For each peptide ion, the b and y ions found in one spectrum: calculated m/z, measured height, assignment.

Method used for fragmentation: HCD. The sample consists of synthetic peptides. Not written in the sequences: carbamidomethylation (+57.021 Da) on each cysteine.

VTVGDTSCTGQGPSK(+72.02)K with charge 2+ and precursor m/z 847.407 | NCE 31
147.1128 24 y1
201.1234 91 b2
300.1918 7 b3
347.2289 28 y2
357.2133 19 b4
434.2609 5 y3
472.2402 24 b5
531.3137 33 y4
573.2878 4 b6
588.3351 100 y5
660.3199 4 b7
697.8145 4 y13++
716.3937 15 y6
773.4152 66 y7
874.4629 46 y8
921.3982 2 b9
1163.4998 1 b12
1222.5732 6 y11
1394.6216 38 y13

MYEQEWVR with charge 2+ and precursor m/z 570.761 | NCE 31
175.1190 49 y1
274.1874 14 y2
295.1111 45 b2
424.1537 12 b3
460.2667 21 y3
589.3093 23 y4
717.3679 61 y5
846.4105 100 y6
867.3342 2 b6
966.4026 5 b7
1009.4738 44 y7

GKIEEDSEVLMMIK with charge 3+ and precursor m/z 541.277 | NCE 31
147.1128 65 y1
186.1237 21 b2
260.1969 52 y2
261.6425 2 y4++
299.2078 6 b3
336.6636 6 b6++
367.7188 3 y6++
380.1796 14 b7++
391.2374 31 y3
428.2504 10 b4
475.7561 4 y8++
494.2351 2 b9++
522.2778 64 y4
533.2696 1 y9++
550.7772 1 b10++
557.2930 13 b5
616.2974 2 b11++
635.3619 100 y5
672.3199 25 b6
734.4303 57 y6
759.3519 16 b7
863.4729 9 y7
888.3945 61 b8
950.5049 1 y8
987.4630 20 b9
1065.5319 3 y9
1100.5470 3 b10
1323.6171 1 y11
1362.6279 2 b12

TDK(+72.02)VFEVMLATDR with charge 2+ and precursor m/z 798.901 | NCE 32
175.1190 31 y1
217.0819 12 b2
290.1459 2 y2
391.1936 16 y3
417.1980 86 b3
446.2266 2 b7++
462.2307 21 y4
516.2664 15 b4
541.2710 5 y9++
690.8632 2 y11++
706.3552 22 y6
792.3774 1 b6
805.4236 20 y7
891.4458 1 b7
934.4662 14 y8
1081.5347 100 y9
1135.5704 3 b9
1180.6030 14 y10
1206.6075 2 b10
1422.6821 1 b12

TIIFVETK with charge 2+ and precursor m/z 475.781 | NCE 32
147.1128 18 y1
215.1390 54 b2
248.1605 38 y2
312.1736 1 y5++
328.2231 5 b3
368.7156 2 y6++
377.2031 19 y3
475.2915 38 b4
476.2715 41 y4
623.3399 41 y5
703.4025 1 b6
736.4240 100 y6
849.5081 2 y7

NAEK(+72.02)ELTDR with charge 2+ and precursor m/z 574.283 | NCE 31
175.1190 100 y1
186.0873 41 b2
290.1459 14 y2
315.1299 19 b3
391.1936 20 y3
417.2218 9 y6++
487.2273 2 b8++
504.2776 28 y4
517.2617 13 y8++
633.3203 38 y5
833.4363 29 y6
962.4789 24 y7
1033.5160 1 y8

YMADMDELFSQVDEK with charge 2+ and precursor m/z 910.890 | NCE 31
147.1128 58 y1
276.1554 30 y2
295.1111 100 b2
366.1482 8 b3
391.1823 23 y3
481.1751 37 b4
490.2508 25 y4
605.2853 6 y10++
618.3093 16 y5
705.3414 75 y6
728.3190 16 y12++
852.4098 36 y7
965.4938 29 y8
1094.5364 5 y9
1209.5634 9 y10
1340.6039 6 y11
1455.6309 35 y12
1526.6680 5 y13

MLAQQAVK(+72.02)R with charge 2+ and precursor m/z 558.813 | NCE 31
175.1190 32 y1
245.1318 59 b2
273.1739 1 y4++
316.1689 19 b3
337.2032 3 y5++
375.2350 22 y2
401.2325 6 y6++
436.7511 2 y7++
444.2275 6 b4
474.3035 20 y3
493.2931 2 y8++
545.3406 52 y4
572.2861 3 b5
643.3232 2 b6
673.3992 66 y5
742.3916 1 b7
801.4577 42 y6
872.4948 100 y7
985.5789 11 y8

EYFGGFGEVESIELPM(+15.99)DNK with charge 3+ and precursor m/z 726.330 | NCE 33
147.1128 53 y1
261.1557 22 y2
262.1127 20 y4++
293.1132 22 b2
310.6391 18 y5++
523.2181 16 y4
620.2708 100 y5
710.3372 18 y12++
733.3549 18 y6
862.3975 42 y7
887.3570 19 b8